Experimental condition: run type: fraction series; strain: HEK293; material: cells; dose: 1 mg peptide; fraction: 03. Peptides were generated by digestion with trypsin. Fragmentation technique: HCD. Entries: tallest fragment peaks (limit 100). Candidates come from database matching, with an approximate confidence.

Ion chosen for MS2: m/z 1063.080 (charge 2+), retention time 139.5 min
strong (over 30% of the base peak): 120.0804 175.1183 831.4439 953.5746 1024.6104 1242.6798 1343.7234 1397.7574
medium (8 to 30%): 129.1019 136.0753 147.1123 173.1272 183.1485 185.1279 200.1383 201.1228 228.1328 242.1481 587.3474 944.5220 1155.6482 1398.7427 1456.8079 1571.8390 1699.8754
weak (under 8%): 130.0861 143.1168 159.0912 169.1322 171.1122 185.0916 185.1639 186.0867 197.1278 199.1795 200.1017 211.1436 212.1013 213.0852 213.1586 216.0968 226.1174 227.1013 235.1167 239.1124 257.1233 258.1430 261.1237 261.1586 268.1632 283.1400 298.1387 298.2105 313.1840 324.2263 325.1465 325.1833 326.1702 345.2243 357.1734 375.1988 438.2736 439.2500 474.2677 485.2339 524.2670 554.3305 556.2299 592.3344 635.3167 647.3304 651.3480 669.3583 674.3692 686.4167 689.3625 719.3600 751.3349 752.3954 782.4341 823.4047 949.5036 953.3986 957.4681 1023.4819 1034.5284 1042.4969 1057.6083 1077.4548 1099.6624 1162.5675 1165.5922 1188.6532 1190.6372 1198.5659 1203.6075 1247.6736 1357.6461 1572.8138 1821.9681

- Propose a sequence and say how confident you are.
  LALQQDLTSMAPGLVIQ[+0.9840]AVR
Est. probability: 0.99
Next best: none

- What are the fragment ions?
  y1 (175.1183), b2 (185.1279), APG internal (226.1174), PGL internal (268.1632), b3 (298.2105), ALQ internal (313.1840), y3 (345.2243), QDL internal (357.1734), y4 (474.2677), LQQD internal (485.2339), b5 (554.3305), y5 (587.3474), b6-H2O (651.3480), b6 (669.3583), y6 (686.4167), b7 (782.4341), y9 (953.5746), y10 (1024.6104), y11 (1155.6482), y12 (1242.6798), y13 (1343.7234), y14 (1456.8079), y15 (1571.8390), y16 (1699.8754)

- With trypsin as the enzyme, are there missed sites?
  No.

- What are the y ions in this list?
  y1, y3, y4, y5, y6, y9, y10, y11, y12, y13, y14, y15 and y16.

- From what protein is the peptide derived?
  Erlin-2 (ERLIN2, O94905), residues 150 to 169.

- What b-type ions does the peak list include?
  b2, b3, b5, b6 and b7.